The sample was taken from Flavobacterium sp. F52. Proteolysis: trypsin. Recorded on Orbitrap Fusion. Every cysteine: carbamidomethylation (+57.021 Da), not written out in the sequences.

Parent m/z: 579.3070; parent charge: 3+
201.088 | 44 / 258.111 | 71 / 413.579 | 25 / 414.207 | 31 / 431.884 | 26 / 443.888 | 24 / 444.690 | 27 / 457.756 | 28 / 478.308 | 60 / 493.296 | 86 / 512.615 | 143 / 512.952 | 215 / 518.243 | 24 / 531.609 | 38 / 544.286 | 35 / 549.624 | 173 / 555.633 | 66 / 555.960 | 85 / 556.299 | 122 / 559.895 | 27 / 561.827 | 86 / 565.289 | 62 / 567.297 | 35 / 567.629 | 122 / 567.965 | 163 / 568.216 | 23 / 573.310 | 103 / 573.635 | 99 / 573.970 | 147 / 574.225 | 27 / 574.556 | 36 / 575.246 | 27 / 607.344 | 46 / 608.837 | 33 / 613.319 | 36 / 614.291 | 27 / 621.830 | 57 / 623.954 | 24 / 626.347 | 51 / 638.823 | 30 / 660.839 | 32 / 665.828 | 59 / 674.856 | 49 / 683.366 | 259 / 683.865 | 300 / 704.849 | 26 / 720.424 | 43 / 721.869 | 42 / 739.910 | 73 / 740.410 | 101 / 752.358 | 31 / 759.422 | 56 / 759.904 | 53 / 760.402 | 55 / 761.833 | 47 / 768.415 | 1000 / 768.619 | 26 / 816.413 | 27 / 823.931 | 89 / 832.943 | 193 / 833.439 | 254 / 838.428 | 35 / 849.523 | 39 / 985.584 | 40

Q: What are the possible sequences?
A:
  AEGINEHHKIEAIFK (confidence 99%)

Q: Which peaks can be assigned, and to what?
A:
* 201.09 = b2
* 258.11 = b3
* 478.31 = y4
* 493.30 = y8++
* 512.62 = y13+++
* 512.95 = y13+++ M+1
* 555.63 = y14+++
* 561.83 = y9++
* 565.29 = b10++
* 573.31 = prec-H2O+++
* 573.64 = prec-NH3+++
* 573.97 = prec-NH3+++ M+1
* 607.34 = y5
* 626.35 = y10++
* 674.86 = y11-NH3++
* 683.37 = y11++
* 683.87 = y11++ M+1
* 720.42 = y6
* 721.87 = b13++
* 739.91 = y12++
* 740.41 = y12++ M+1
* 759.42 = y13-H2O++
* 759.90 = y13-NH3++
* 760.40 = y13-NH3++ M+1
* 768.42 = y13++
* 823.93 = y14-H2O++
* 832.94 = y14++
* 833.44 = y14++ M+1
* 985.58 = y8